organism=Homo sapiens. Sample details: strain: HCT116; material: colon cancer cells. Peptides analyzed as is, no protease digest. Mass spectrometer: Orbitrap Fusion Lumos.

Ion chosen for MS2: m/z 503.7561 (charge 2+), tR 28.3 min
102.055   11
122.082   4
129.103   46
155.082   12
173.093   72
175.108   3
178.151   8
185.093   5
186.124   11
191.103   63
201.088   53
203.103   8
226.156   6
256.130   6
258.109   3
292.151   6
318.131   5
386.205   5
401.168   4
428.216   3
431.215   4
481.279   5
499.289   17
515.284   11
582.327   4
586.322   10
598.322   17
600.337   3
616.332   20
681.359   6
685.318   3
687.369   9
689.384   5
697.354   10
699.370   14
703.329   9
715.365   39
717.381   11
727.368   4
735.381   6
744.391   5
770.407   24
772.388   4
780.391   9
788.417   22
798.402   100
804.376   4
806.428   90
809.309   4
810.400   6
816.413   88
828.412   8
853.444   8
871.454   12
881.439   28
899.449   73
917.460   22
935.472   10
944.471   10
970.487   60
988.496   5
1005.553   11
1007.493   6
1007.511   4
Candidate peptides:
* AEGKISETTA [0.99]
Elemental formula: C41H71N11O18
Calculated monoisotopic mass: 1005.4979 Da
Precursor error: -0.2 ppm
Backbone bonds with an ion: 9 of 9
Observed mass: 1005.498 Da
Residues the ladder does not order: none
Annotated peaks: 798.402 (b8-H2O) | 806.428 (y8) | 816.413 (b8) | 899.449 (b9-H2O) | 173.093 (a2) | 191.103 (y2) | 201.088 (b2) | 715.365 (b7) | 917.460 (b9) | 788.417 (y8-H2O) | 499.289 (b5) | 186.124 (int(GK)) | 102.055 (Imm-E) | 935.472 (y9) | 586.322 (b6) | 697.354 (b7-H2O) | 687.369 (a7) | 203.103 (int(TT)) | 292.151 (y3) | 481.279 (b5-H2O) | 386.205 (b4) | 185.093 (int(TT-H2O)) | 318.131 (int(SET)) | 431.215 (int(ISET)) | 175.108 (int(TT-CO)) | 258.109 (b3)